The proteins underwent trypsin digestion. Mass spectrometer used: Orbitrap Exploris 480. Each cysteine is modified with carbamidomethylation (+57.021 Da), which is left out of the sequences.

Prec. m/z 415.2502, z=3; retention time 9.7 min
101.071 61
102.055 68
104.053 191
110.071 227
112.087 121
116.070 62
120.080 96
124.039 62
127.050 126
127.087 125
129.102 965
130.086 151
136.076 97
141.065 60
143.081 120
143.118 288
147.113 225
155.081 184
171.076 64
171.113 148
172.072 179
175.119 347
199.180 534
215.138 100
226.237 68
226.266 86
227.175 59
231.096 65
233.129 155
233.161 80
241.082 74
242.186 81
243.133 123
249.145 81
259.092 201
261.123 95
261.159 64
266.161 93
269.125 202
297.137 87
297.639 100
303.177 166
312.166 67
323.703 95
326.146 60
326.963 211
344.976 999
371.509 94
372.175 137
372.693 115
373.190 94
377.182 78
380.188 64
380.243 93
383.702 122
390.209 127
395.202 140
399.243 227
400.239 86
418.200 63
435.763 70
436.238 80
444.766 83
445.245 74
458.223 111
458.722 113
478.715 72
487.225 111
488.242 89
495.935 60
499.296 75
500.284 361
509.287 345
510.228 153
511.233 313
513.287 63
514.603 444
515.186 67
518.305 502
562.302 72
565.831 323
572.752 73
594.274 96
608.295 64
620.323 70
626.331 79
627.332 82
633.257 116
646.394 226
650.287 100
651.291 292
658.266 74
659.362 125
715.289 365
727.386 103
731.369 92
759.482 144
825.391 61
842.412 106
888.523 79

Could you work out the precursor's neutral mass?
The calculation (m/z − 1.00728) × 3 returns 1242.729 Da.

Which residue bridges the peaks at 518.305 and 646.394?
Gap: 128.089 | Match: lysine (K) | Residue mass: 128.095

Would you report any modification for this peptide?
The answer is no.

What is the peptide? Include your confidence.
  LIEELKGGTRK | high, 99%

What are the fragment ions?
[(129.102, "y1-18"), (199.180, "a2"), (518.305, "y5"), (509.287, "y9^2"), (565.831, "y10^2"), (646.394, "y6"), (147.113, "y1"), (130.086, "y1-17"), (759.482, "y7"), (372.175, "int. IEE"), (112.087, "Imm-R-17"), (323.703, "y6^2"), (380.243, "y7^2"), (444.766, "y8^2"), (888.523, "y8"), (435.763, "y8-18^2"), (102.055, "Imm-E"), (227.175, "b2")]

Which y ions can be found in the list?
y1, y5, y6, y7, y8, y9 and y10.

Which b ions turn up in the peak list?
b2.

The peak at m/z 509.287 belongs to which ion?
The annotation at m/z 509.287 is y9^2, which stands for the last 9 residues (EELKGGTRK), charge 2+.

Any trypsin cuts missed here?
The peptide has 2, after K6 and R10.